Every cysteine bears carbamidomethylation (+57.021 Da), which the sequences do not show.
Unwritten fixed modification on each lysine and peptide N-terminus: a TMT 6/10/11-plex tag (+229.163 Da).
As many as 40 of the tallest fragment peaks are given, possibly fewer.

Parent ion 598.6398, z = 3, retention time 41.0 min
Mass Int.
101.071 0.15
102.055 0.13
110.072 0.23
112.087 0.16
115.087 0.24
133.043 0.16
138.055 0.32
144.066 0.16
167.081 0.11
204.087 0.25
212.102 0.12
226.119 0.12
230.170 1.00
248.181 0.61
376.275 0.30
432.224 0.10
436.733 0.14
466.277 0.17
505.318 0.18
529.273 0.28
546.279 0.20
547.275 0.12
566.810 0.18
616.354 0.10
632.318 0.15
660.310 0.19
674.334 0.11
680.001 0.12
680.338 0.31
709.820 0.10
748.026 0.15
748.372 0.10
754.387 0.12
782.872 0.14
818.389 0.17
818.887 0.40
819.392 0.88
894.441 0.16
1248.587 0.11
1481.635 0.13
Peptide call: CRPQETCQEK (85%); alternatively none of these (15%)
PTMs: only the fixed ones | Share of listed intensity explained: 33% | Backbone bonds with an ion: 4 of 9 | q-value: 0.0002 | From protein: Fc gamma binding protein (FCGBP, A0A3Q2I7S8) | Organism: Equus caballus | Observed mass: 1792.898 Da | Cleavage: one end was not made by the enzyme
Annotated peaks:
| m/z | ion |
|---|---|
| 101.071 | imm. Q |
| 102.055 | imm. E |
| 112.087 | imm. R-17 |
| 133.043 | imm. C(cam) |
| 230.170 | cleaved tag |
| 376.275 | y1 |
| 505.318 | y2 |
| 529.273 | b2-17 |
| 616.354 | y3-17 |
| 709.820 | b9(2+) |
| 754.387 | b4-17 |
| 894.441 | y5 |
| 1248.587 | y8 |

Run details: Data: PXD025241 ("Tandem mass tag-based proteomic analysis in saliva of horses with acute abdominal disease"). Organism of origin: Equus caballus. The study asks how the salivary proteome of horses changes with acute abdominal disease, to find possible biomarkers. Saliva from diseased horses and healthy horses was labelled with TMT 6-plex and run in multiplexed sets, each containing a pooled internal standard. Conditions of this sample: material: saliva; mixed conditions: acute abdominal disease and healthy horses with pooled internal standard. Proteolysis: trypsin. Analysis was carried out on Q Exactive Plus.